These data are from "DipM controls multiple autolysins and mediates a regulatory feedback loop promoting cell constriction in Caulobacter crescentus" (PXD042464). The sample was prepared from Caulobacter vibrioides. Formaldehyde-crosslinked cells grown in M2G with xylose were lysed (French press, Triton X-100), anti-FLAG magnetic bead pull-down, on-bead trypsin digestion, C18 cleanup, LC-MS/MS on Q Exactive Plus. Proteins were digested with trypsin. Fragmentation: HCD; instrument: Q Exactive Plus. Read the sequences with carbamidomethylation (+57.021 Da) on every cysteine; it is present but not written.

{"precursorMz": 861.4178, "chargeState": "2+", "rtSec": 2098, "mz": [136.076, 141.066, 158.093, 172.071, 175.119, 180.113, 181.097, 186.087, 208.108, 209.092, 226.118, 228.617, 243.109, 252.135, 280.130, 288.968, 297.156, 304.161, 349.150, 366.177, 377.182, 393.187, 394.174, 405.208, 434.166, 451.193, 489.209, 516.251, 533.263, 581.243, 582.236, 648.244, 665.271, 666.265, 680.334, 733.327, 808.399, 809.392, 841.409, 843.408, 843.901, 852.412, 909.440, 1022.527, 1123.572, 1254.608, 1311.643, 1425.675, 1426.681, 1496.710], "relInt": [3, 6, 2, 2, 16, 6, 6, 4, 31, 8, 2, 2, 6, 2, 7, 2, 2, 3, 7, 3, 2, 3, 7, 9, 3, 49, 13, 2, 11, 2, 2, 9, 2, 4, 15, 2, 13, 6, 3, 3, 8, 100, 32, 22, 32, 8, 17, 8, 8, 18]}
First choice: QPANGMTLTQFQTER (99%)
Formula: C72H116N22O25S | Theoretical neutral mass: 1720.8203 Da | Matched intensity: 83% | Precursor neutral mass: 1720.821 Da | Order taken from the database: Q1-P2
Ion assignments:
- y1-NH3, 158.093
- int(NG), 172.071
- y1, 175.119
- int(AN), 186.087
- b2-H2O, 208.108
- b2-NH3, 209.092
- b2, 226.118
- int(ANG), 243.109
- b3-NH3, 280.130
- b3, 297.156
- y2, 304.161
- int(TQF), 377.182
- b4-H2O, 393.187
- b4-NH3, 394.174
- y3, 405.208
- b5-NH3, 451.193
- y4, 533.263
- b6-H2O, 581.243
- b6-NH3, 582.236
- y5, 680.334
- y6, 808.399
- precursor-H2O^2, 852.412
- y7, 909.440
- y8, 1022.527
- y9, 1123.572
- y10, 1254.608
- y11, 1311.643
- y12, 1425.675
- y12 isotope, 1426.681
- y13, 1496.710